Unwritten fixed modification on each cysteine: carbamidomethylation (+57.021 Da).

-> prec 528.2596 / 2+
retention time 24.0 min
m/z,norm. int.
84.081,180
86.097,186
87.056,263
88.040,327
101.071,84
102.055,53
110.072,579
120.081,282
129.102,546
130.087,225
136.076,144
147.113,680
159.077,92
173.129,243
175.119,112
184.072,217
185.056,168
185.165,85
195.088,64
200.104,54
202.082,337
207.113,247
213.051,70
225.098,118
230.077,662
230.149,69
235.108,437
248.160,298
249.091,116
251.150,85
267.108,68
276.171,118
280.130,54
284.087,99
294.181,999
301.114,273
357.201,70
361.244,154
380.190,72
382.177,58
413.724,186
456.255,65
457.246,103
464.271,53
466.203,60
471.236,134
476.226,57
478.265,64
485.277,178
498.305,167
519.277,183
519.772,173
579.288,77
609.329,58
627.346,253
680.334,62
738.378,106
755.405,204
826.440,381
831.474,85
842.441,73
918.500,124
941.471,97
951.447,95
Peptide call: NDAQEHLTK
Confidence: confident
Not ruled out: n/a
Modified residues: none | Bond coverage: 8 of 8 | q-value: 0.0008 | Organism: Ectocarpus siliculosus | Observed mass: 1054.505 Da | Residues whose order the peaks leave open: none
Peak identities: [(147.113, "y1"), (230.077, "b2"), (110.072, "imm. H"), (129.102, "y1-H2O"), (826.440, "y7"), (202.082, "a2"), (88.040, "imm. D"), (248.160, "y2"), (301.114, "b3"), (87.056, "a1"), (627.346, "y5"), (130.087, "y1-NH3"), (755.405, "y6"), (86.097, "imm. L/I"), (413.724, "y7^2"), (84.081, "imm. K-NH3"), (498.305, "y4"), (361.244, "y3"), (471.236, "y8^2"), (738.378, "y6-NH3"), (284.087, "b3-NH3"), (941.471, "y8"), (251.150, "internal HL"), (101.071, "imm. Q"), (380.190, "internal EHL"), (213.051, "b2-NH3"), (230.149, "y2-H2O"), (267.108, "internal EH"), (466.203, "internal AQEH"), (200.104, "internal AQ"), (102.055, "imm. E")]

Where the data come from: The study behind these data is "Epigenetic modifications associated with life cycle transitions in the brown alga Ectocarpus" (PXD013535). Sample: Ectocarpus siliculosus. Sample details: strain: Ec32; material: histones from isolated nuclei; extract: acid-extracted histones, SDS-PAGE gel band, protease digest. Protease used: trypsin. Recorded with HCD fragmentation (instrument: Q Exactive HF-X).